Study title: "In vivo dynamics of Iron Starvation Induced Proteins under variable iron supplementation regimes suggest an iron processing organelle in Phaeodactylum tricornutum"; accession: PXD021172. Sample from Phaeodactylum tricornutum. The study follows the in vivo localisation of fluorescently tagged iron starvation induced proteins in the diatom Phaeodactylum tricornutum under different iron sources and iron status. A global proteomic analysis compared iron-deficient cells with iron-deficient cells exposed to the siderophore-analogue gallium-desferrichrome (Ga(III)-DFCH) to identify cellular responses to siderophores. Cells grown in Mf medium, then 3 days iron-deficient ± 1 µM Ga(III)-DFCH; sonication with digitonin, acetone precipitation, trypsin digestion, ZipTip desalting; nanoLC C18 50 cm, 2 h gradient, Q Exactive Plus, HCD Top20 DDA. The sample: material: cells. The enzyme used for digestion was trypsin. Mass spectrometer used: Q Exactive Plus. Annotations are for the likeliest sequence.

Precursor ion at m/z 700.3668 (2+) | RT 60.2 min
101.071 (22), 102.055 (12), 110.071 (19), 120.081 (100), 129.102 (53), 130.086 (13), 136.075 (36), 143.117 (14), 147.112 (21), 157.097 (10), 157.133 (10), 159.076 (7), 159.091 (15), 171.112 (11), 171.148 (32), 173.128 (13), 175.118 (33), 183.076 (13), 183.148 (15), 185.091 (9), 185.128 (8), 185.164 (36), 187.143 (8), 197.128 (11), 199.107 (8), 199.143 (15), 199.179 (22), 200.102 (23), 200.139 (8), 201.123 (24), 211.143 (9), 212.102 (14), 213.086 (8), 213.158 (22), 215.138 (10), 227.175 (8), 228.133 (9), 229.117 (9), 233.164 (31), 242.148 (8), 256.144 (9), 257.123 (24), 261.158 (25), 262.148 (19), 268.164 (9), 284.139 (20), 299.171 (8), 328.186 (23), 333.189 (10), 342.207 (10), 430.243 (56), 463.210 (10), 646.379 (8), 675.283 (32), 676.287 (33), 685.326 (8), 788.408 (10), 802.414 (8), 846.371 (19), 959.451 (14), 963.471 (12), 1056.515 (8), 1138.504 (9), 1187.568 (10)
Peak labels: 147.112 (y1 +K), 846.371 (y7), 959.451 (y8 +I), 1187.568 (y10 +DL), 213.158 (b2 +VL), 328.186 (b3 +D), 129.102 (y1-H2O), 130.086 (y1-NH3), 185.164 (a2), 101.071 (imm. Q), 102.055 (imm. E), 110.071 (imm. H)
Sequence: VLDLIAHM(ox)ESQK
Certainty: 90%
Competing matches: -
Modifications: oxidation on M8 | Molecular formula: C60H102N16O20S | Monoisotopic mass: 1398.7177 Da | Matched intensity: 23% | Backbone bonds with an ion: 5 of 11 | Source protein: Glyceraldehyde-3-phosphate dehydrogenase (GapC4, Q2TSX2) | Position in protein: 325-336 | Neutral mass: 1398.719 Da | Order not fixed by the main ion series: V1-L2, A6-Q11